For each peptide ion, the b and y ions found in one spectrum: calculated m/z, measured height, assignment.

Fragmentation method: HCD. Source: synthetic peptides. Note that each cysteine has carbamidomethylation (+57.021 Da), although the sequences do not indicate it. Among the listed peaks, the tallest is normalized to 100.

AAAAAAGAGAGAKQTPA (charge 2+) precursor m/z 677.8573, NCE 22
1168.6069   3% "b15"
1141.5961   2% "y14"
1070.5588   24% "y13"
999.5218   53% "y12"
928.4847   100% "y11"
871.4632   26% "y10"
800.4261   86% "y9"
743.4046   26% "y8"
740.3686   9% "b11"
683.3471   36% "b10"
672.3675   59% "y7"
633.3335   41% "b16(2+)"
615.3461   14% "y6"
612.3100   22% "b9"
606.8202   10% "y15(2+)"
571.3016   14% "y14(2+)"
555.2885   55% "b8"
535.7831   7% "y13(2+)"
500.2645   3% "y12(2+)"
484.2514   40% "b7"
427.2299   64% "b6"
356.1928   67% "b5"
285.1557   36% "b4"
214.1186   17% "b3"
187.1077   19% "y2"
143.0815   3% "b2"

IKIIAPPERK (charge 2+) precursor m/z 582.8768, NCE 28
923.5673   76% "y8"
810.4832   64% "y7"
697.3992   62% "y6"
626.3621   100% "y5"
539.3915   28% "b5"
529.3093   3% "y4"
526.3348   25% "y9(2+)"
468.3544   12% "b4"
462.2873   16% "y8(2+)"
405.7452   1% "y7(2+)"
355.2704   38% "b3"
349.2032   4% "y6(2+)"
313.6847   3% "y5(2+)"
303.2139   3% "y2"
242.1863   50% "b2"
147.1128   7% "y1"

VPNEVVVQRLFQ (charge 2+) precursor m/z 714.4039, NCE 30
1328.7321   7% "y11"
1281.7313   12% "b11"
1231.6793   40% "y10"
1117.6365   23% "y9"
1021.5789   7% "b9"
988.5938   42% "y8"
889.5254   100% "y7"
790.4570   63% "y6"
691.3886   33% "y5"
664.8697   49% "y11(2+)"
638.3508   9% "b6"
563.3300   12% "y4"
539.2824   33% "b5"
511.2931   23% "b9(2+)"
440.2140   60% "b4"
311.1714   7% "b3"
294.1448   16% "y2"
197.1284   19% "b2"
147.0764   63% "y1"

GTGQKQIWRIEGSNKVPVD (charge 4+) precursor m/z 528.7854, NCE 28
891.9841   10% "b16(2+)"
884.9888   1% "y15(2+)"
842.4499   14% "b15(2+)"
820.9414   2% "y14(2+)"
778.4024   5% "b14(2+)"
756.9121   3% "y13(2+)"
721.3810   5% "b13(2+)"
713.3940   3% "b7"
700.3701   17% "y12(2+)"
677.8649   8% "b12(2+)"
671.3723   4% "y6"
660.3655   40% "b18(3+)"
652.0217   36% "y17(3+)"
649.3542   7% "b11(2+)"
633.0145   1% "y16(3+)"
627.3428   71% "b17(3+)"
607.3304   3% "y11(2+)"
600.3100   7% "b6"
594.9918   67% "b16(3+)"
590.3283   4% "y15(3+)"
584.8329   3% "b10(2+)"
561.9691   4% "b15(3+)"
557.3293   3% "y5"
528.2909   51% "b9(2+)"
519.2707   2% "b14(3+)"
429.2344   4% "y4"
344.1565   2% "b4"
330.1660   28% "y3"
300.6586   2% "b6(2+)"
233.1132   5% "y2"
159.0764   15% "b2"
134.0448   100% "y1"

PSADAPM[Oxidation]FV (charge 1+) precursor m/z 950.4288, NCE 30
833.3498   6% "b8"
580.2800   11% "y5"
539.2460   6% "b6"
509.2428   100% "y4"
442.1932   18% "b5"
412.1901   10% "y3"
371.1561   11% "b4"
265.1547   4% "y2"
185.0921   3% "b2"

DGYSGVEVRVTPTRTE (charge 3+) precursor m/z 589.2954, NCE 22
797.4152   9% "y14(2+)"
715.8835   100% "y13(2+)"
672.3675   45% "y12(2+)"
643.8568   7% "y11(2+)"
603.3097   8% "y5"
594.3226   14% "y10(2+)"
582.2882   3% "b11(2+)"
579.2409   1% "b6"
529.8013   4% "y9(2+)"
480.2671   1% "y8(2+)"
423.1510   6% "b4"
336.1190   13% "b3"
173.0557   3% "b2"

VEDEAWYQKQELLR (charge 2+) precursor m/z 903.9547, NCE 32
1578.7911   9% "y12"
1463.7642   5% "y11"
1334.7216   24% "y10"
1263.6844   60% "y9"
1077.6051   100% "y8"
914.5418   52% "y7"
854.4205   18% "y13(2+)"
789.8992   24% "y12(2+)"
786.4832   35% "y6"
732.3857   12% "y11(2+)"
730.3043   11% "b6"
667.8644   17% "y10(2+)"
658.3882   28% "y5"
632.3458   18% "y9(2+)"
544.2249   21% "b5"
539.3062   11% "y8(2+)"
530.3297   17% "y4"
473.1878   13% "b4"
401.2871   13% "y3"
344.1452   26% "b3"
288.2030   8% "y2"
229.1183   20% "b2"
175.1190   25% "y1"

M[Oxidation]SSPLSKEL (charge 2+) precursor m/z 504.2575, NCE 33
876.4131   8% "b8"
860.4724   10% "y8"
773.4404   25% "y7"
747.3705   3% "b7"
686.4083   87% "y6"
589.3555   13% "y5"
532.2436   5% "b5"
476.2715   42% "y4"
389.2395   21% "y3"
387.2238   3% "y7(2+)"
343.7078   37% "y6(2+)"
322.1067   17% "b3"
261.1445   8% "y2"
235.0747   100% "b2"
132.1019   15% "y1"

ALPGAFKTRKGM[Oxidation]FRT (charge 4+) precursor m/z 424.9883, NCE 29
708.3824   22% "y12(2+)"
679.8717   6% "y11(2+)"
644.3531   7% "y10(2+)"
570.8190   5% "y9(2+)"
506.7715   5% "y8(2+)"
504.9417   100% "y13(3+)"
472.5907   25% "y12(3+)"
453.5836   4% "y11(3+)"
429.9045   2% "y10(3+)"
185.1284   11% "b2"
120.0655   2% "y1"

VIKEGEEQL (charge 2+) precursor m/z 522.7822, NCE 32
945.4888   21% "y8"
913.4625   12% "b8"
832.4047   100% "y7"
785.4039   22% "b7"
656.3614   7% "b6"
575.2672   3% "y5"
470.2973   9% "b4"
457.2349   5% "b8(2+)"
393.2056   4% "b7(2+)"
341.2547   3% "b3"
260.1605   11% "y2"
213.1598   42% "b2"
132.1019   32% "y1"

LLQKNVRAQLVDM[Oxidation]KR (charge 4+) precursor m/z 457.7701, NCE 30
777.4287   6% "y6"
737.4196   46% "y12(2+)"
689.9119   46% "b12(2+)"
673.3721   52% "y11(2+)"
664.3447   32% "y5"
582.8642   58% "b10(2+)"
572.3297   68% "y14(3+)"
565.2762   74% "y4"
534.6350   42% "y13(3+)"
526.3222   96% "b9(2+)"
491.9488   36% "y12(3+)"
453.2473   6% "y7(2+)"
450.2493   18% "y3"
449.2505   12% "y11(3+)"
411.2362   22% "y10(3+)"
355.2340   8% "b3"
351.2172   6% "b9(3+)"
303.2139   14% "y2"
283.1418   8% "y4(2+)"
227.1754   30% "b2"
225.6283   100% "y3(2+)"
175.1190   22% "y1"
152.1106   2% "y2(2+)"

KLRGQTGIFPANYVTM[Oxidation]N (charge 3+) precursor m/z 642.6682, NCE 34
1283.7219   8% "b12"
1169.6790   7% "b11"
1001.5891   71% "b9"
925.4084   5% "y8"
854.5207   48% "b8"
823.9543   4% "b15(2+)"
773.4304   10% "b14(2+)"
741.4366   23% "b7"
723.8962   62% "b13(2+)"
642.3646   100% "b12(2+)"
585.3431   29% "b11(2+)"
583.3674   4% "b5"
549.8246   7% "b10(2+)"
501.2982   45% "b9(2+)"
480.2122   4% "y4"
427.7640   34% "b8(2+)"
398.2874   3% "b3"
381.1439   60% "y3"
371.2219   20% "b7(2+)"
280.0962   71% "y2"
242.1863   2% "b2"
133.0608   66% "y1"

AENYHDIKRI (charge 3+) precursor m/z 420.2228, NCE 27
944.5312   1% "y7"
781.4679   19% "y6"
730.2791   6% "b6"
644.4090   29% "y5"
594.3120   58% "y9(2+)"
529.7907   100% "y8(2+)"
529.3820   12% "y4"
472.7693   24% "y7(2+)"
416.2980   15% "y3"
391.2376   43% "y6(2+)"
322.7081   2% "y5(2+)"
315.1299   2% "b3"
288.2030   5% "y2"
265.1947   20% "y4(2+)"
208.6526   1% "y3(2+)"
201.0870   21% "b2"

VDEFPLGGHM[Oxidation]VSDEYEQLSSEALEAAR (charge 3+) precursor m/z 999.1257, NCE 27
1949.8221   1% "b17"
1821.7635   4% "b16"
1692.7211   3% "b15"
1595.7548   1% "y14"
1529.6577   6% "b14"
1466.7122   3% "y13"
1448.6508   2% "y26(2+)"
1400.6151   3% "b13"
1391.1372   1% "y25(2+)"
1326.6160   2% "y24(2+)"
1303.6488   9% "y12"
1253.0818   17% "y23(2+)"
1204.5554   2% "y22(2+)"
1198.5562   5% "b11"
1183.5101   1% "b21(2+)"
1174.6062   16% "y11"
1148.0133   2% "y21(2+)"
1119.5026   2% "y20(2+)"
1099.4877   3% "b10"
1075.4728   3% "b19(2+)"
1046.5476   34% "y10"
1031.9568   12% "b18(2+)"
975.4147   19% "b17(2+)"
952.4523   2% "b9"
933.4636   100% "y9"
911.3854   12% "b16(2+)"
846.8641   6% "b15(2+)"
846.4316   38% "y8"
765.3325   8% "b14(2+)"
759.3995   18% "y7"
758.3719   1% "b7"
701.3505   3% "b6"
700.8112   2% "b13(2+)"
630.3569   22% "y6"
588.2664   2% "b5"
587.8068   3% "y11(2+)"
559.3198   15% "y5"
491.2137   11% "b4"
446.2358   14% "y4"
344.1452   25% "b3"
317.1932   13% "y3"
246.1561   5% "y2"
215.1026   12% "b2"
175.1190   6% "y1"